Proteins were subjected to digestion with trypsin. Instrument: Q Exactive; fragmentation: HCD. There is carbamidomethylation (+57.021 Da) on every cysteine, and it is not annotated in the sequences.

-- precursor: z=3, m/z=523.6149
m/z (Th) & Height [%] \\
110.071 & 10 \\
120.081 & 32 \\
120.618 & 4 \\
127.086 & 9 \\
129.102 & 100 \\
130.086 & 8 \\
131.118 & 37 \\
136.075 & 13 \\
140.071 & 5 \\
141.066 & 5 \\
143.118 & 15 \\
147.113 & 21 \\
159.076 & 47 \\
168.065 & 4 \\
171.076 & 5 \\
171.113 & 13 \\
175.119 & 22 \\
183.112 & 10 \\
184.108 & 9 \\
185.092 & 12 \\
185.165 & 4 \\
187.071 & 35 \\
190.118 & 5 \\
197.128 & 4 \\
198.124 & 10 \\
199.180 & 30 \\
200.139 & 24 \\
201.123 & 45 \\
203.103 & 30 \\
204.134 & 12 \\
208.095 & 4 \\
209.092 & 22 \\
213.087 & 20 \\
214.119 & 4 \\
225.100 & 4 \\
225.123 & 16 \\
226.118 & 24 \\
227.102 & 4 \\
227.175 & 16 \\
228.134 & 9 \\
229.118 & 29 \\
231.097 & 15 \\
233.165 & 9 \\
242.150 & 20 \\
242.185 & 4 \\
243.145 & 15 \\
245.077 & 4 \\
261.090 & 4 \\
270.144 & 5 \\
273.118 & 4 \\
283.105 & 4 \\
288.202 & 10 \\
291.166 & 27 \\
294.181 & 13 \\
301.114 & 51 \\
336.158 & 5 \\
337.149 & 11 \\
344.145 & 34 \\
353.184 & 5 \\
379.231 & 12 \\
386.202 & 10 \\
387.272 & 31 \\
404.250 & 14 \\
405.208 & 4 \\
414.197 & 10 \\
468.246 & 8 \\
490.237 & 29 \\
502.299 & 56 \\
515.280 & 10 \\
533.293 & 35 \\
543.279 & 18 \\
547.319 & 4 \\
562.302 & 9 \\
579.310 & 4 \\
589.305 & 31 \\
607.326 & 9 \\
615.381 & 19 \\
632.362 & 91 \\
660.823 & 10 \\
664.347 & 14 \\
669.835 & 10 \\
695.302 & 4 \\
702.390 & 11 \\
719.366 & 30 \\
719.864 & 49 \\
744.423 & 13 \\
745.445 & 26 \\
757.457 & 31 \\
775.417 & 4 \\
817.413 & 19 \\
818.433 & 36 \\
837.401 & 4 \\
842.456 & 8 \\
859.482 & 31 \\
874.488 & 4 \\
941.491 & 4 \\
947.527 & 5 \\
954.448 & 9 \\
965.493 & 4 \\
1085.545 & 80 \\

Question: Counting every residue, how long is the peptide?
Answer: Its length is 13 residues.

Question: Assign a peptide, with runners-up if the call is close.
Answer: LQNKPEDEIDVLR
Confidence: very high, 99%
Competing matches: none close

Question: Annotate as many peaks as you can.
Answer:
175.119 y(1)
225.123 b(2)-17
242.150 b(2)
288.202 y(2)
387.272 y(3)
502.299 y(4)
543.279 y(9)^2+
607.326 y(10)^2+
615.381 y(5)
664.347 y(11)^2+
719.366 y(12)-18^2+
719.864 y(12)-17^2+
744.423 y(6)
954.448 b(8)
1085.545 y(9)
Probably mixed in: DANIVELSGK, charge 2, m/z 523.28; its peaks: y(1) 147.113, b(2) 187.071, y(2) 204.134, y(3) 291.166, b(3) 301.114, y(4) 404.250, b(4) 414.197, y(5) 533.293, y(6) 632.362, y(7) 745.445